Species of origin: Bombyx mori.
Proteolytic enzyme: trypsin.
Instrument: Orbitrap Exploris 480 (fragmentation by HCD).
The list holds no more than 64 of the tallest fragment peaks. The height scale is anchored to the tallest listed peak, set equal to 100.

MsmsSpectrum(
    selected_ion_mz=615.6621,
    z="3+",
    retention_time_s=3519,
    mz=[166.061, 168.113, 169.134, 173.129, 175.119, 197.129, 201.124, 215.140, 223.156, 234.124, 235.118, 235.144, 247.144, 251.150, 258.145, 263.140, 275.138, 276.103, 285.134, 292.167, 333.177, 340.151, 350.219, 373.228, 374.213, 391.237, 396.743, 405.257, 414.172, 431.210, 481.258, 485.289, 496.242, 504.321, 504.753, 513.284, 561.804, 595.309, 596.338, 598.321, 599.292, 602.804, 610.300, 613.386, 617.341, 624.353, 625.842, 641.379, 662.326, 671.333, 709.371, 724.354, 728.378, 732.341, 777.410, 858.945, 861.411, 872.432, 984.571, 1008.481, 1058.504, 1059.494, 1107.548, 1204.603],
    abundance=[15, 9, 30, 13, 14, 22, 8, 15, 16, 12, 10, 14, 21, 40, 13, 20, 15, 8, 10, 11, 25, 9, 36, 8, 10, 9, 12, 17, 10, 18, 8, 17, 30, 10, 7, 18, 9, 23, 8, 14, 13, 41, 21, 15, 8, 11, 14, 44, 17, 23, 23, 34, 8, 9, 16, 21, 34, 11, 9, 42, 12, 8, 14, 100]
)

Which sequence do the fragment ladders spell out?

The precursor has m/z 615.6621 and charge 3+, which gives a neutral mass of 1843.964 Da.

The y series goes from the C-terminus, and its starting value is water plus a proton (19.018):
y 333.177: +314.159 = a gap that could be K + W
y 496.242: +163.065 = Y
y 595.309: +99.067 = V
y 724.354: +129.045 = E
y 861.411: +137.057 = H
y 1008.481: +147.070 = F
y 1107.548: +99.067 = V
y 1204.603: +97.055 = P
From the last y ion to the intact peptide (MH+): 640.37 = a stretch of undetermined residues

b series, N-terminal residue first, counted from a proton (1.007):
b2 292.167: +291.160 = a gap that could be K + Y
b3 391.237: +99.070 = V
b4 504.321: +113.084 = L/I
b5 641.379: +137.058 = H
b 984.571: +343.192 = a stretch of undetermined residues

These singly charged ions give only part of the sequence: <291.160>VLHPVFHEVY<314.159>. Each L may be isoleucine.

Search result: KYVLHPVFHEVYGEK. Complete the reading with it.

KY accounts for the 291.160 gap (calc. 291.158).
GEK accounts for the 314.159 gap (calc. 314.159).
Peptide mass: 1843.962 Da (calculated).

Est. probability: 0.99
Identified fragments: internal PV-CO 169.134, internal PV 197.129, internal LH-CO 223.156, internal HP 235.118, internal YV-CO 235.144, internal VF 247.144, internal LH 251.150, y2-H2O 258.145, internal YV 263.140, b2-NH3 275.138, internal FH 285.134, b2 292.167, y3 333.177, internal VLH 350.219, b3-H2O 373.228, b3-NH3 374.213, b3 391.237, y7 2+ 431.210, internal HPVF 481.258, y4 496.242, b4 504.321, internal YVLH 513.284, y5 595.309, y10 2+ 602.804, internal PVFHE 610.300, a5 613.386, b5-NH3 624.353, b10 2+ 625.842, b5 641.379, y11-H2O 2+ 662.326, y11 2+ 671.333, internal PVFHEV 709.371, y6 724.354, y13 2+ 777.410, y14 2+ 858.945, y7 861.411, b8 984.571, y8 1008.481, y9 1107.548, y10 1204.603